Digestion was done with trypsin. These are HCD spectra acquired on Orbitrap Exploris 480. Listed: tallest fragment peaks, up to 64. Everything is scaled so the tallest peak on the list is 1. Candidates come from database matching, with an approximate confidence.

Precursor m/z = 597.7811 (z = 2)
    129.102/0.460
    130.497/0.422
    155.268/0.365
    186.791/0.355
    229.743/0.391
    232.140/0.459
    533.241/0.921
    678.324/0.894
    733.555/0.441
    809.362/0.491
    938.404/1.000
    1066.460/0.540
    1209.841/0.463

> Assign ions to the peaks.
ion	m/z
y2 +GR	232.140
y6	678.324
y7 +M	809.362
y8 +E	938.404
y9 +Q	1066.460

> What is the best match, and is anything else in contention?
KQEMPAYDGR
P(correct): 99%

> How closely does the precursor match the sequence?
Since the calculated m/z is 597.7822, the error works out to -1.9 ppm.

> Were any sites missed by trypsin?
1 in total, after K1.

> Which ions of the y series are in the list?
y2, y6, y7, y8 and y9.